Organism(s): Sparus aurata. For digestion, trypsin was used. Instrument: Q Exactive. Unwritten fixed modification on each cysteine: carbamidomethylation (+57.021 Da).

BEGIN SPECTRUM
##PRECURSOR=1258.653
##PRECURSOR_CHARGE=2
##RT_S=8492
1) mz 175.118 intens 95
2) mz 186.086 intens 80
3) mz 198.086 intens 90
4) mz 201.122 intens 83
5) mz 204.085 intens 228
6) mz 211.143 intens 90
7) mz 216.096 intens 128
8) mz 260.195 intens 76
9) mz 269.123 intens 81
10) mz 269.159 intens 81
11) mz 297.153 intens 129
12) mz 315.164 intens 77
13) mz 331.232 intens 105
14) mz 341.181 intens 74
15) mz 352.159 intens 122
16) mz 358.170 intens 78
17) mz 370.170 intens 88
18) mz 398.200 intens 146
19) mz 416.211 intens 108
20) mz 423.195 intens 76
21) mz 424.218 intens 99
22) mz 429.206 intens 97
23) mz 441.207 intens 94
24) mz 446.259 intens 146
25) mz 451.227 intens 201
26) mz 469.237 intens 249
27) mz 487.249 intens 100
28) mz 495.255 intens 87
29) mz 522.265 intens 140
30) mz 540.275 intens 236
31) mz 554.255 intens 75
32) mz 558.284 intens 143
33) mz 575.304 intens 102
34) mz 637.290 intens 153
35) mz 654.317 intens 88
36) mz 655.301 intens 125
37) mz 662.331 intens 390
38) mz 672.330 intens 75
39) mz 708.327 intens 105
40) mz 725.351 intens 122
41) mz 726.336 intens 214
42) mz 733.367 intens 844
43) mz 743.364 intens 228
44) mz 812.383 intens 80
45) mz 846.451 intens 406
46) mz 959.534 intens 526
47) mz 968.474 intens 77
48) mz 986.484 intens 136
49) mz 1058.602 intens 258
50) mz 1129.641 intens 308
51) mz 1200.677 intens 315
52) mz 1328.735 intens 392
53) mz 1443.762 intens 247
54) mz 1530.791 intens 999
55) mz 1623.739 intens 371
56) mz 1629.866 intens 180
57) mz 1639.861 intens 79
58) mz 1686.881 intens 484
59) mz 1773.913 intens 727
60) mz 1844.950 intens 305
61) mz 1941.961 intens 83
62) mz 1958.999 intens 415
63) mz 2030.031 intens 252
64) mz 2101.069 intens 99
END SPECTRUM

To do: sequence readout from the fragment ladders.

The neutral mass calculated from the precursor m/z 1258.653 and charge 2+ is 2515.291 Da.

Take water plus a proton (19.018) as the start and read the y series from the C-terminus:
y2 260.195: +241.177 = a mass that would fit K + L/I
y3 331.232: +71.037 = A
y4 446.259: +115.027 = D
y5 575.304: +129.045 = E
y6 662.331: +87.027 = S
y7 733.367: +71.036 = A
y8 846.451: +113.084 = L/I
y9 959.534: +113.083 = L/I
y10 1058.602: +99.068 = V
y11 1129.641: +71.039 = A
y12 1200.677: +71.036 = A
y(n) 1328.735: +128.058 = a mass that would fit Q, or A + G
y(n) 1443.762: +115.027 = D
y(n) 1530.791: +87.029 = S
y(n) 1629.866: +99.075 = V
y(n) 1686.881: +57.015 = G
y(n) 1773.913: +87.032 = S
y(n) 1844.950: +71.037 = A
y(n) 1958.999: +114.049 = N
y(n) 2030.031: +71.032 = A
y(n) 2101.069: +71.038 = A
MH+ exceeds the last y ion by 415.23, corresponding to residues not identified by this step

b series, reading in from the N-terminus, initial value a proton (1.007):
b(n) 216.096: +215.089 = a mass that would fit N + T, or Q + S
b(n) 315.164: +99.068 = V
b(n) 416.211: +101.047 = T
b(n) 487.249: +71.038 = A
b(n) 558.284: +71.035 = A
b(n) 672.330: +114.046 = N
b(n) 743.364: +71.034 = A
b(n) 986.484: +243.120 = a mass that would fit D + K, or G + W, or R + S

From these steps alone: [215.089 Da]VTAANASGVSD[128.058 Da]AAVLLASEDA[241.177 Da]. Mass does not tell L from I, so L stands for either.

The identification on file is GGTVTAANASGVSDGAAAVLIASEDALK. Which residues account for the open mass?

The gap of 215.089 is GGT, calculated 215.091.
The gap of 128.058 is GA, calculated 128.059.
The gap of 241.177 is LK, calculated 241.179.
The peptide's calculated mass is 2515.277 Da.

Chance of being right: 0.90
Annotation: 186.086 = internal-AN, 198.086 = b3-H2O, 201.122 = internal-TV, 216.096 = b3, 260.195 = y2, 297.153 = b4-H2O, 315.164 = b4, 331.232 = y3, 358.170 = internal-TAAN, 398.200 = b5-H2O, 416.211 = b5, 446.259 = y4, 469.237 = b6-H2O, 487.249 = b6, 540.275 = b7-H2O, 558.284 = b7, 575.304 = y5, 654.317 = b8-H2O, 655.301 = b8-NH3, 662.331 = y6, 672.330 = b8, 725.351 = b9-H2O, 726.336 = b9-NH3, 733.367 = y7, 743.364 = b9, 812.383 = b10-H2O, 846.451 = y8, 959.534 = y9, 968.474 = b12-H2O, 986.484 = b12, 1058.602 = y10, 1129.641 = y11, 1200.677 = y12, 1328.735 = y14, 1443.762 = y15, 1530.791 = y16, 1629.866 = y17, 1686.881 = y18, 1773.913 = y19, 1844.950 = y20, 1941.961 = b23, 1958.999 = y21, 2030.031 = y22, 2101.069 = y23